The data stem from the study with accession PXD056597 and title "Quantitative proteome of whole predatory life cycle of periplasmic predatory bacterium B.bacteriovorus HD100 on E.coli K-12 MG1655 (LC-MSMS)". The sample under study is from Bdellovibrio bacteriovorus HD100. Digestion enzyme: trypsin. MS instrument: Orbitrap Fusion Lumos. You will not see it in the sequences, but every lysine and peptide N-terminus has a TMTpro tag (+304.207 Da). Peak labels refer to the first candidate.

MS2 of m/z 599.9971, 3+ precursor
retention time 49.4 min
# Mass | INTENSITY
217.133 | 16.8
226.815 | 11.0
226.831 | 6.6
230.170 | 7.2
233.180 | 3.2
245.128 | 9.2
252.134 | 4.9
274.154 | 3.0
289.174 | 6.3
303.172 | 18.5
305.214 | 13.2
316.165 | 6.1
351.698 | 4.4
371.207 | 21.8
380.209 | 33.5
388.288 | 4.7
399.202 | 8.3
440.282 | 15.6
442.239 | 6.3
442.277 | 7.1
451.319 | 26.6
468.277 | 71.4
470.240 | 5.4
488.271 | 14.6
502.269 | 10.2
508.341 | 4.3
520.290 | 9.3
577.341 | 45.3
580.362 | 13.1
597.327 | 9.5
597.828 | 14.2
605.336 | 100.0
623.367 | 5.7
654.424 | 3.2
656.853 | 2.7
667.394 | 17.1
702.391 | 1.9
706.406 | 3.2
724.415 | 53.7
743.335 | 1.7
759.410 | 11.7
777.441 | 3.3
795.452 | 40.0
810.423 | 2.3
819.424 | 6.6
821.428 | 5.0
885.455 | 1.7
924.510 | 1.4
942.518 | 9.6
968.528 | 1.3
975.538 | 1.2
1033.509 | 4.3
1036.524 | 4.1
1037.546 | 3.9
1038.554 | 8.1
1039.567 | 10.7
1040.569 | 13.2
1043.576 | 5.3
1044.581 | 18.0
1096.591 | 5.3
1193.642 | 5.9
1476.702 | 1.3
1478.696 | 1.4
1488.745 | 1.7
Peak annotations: {"y1 +K": 451.319, "y2 +E": 580.362, "y3 +S": 667.394, "y4 +G": 724.415, "y5 +A": 795.452, "y6 +F": 942.518, "y7 +P": 1039.567, "y7²⁺": 520.290, "y8 +G": 1096.591, "y9 +P": 1193.642, "y9²⁺": 597.327, "b1 +Y": 468.277, "b2 +H": 605.336, "b2²⁺": 303.172, "b3 +P": 702.391, "b3²⁺": 351.698, "b4 +G": 759.410, "b4²⁺": 380.209, "b6²⁺ +PF": 502.269, "y4-H2O": 706.406, "y5-H2O": 777.441, "y6-H2O": 924.510, "y10-H2O²⁺": 656.853, "b4-H2O²⁺": 371.207, "a1": 440.282, "a2": 577.341, "internal-PF-CO": 217.133, "internal-PF": 245.128, "internal-PGP": 252.134, "internal-PFA": 316.165, "internal-PGPF": 399.202, "internal-PGPFA": 470.240, "cleaved tag": 305.214, "y7 M+1": 1040.569}
Best hit: YHPGPFAGSEK
Posterior probability: 0.99
Lower-ranked matches: none close
Modifications: only the fixed ones | Theoretical neutral mass: 1796.9707 Da | Explained intensity: 79% | Bonds covered: 10 of 10 | Protein match: Putative carboxypeptidase (Bd1776, Q6MM67) | Order not fixed by the main ion series: none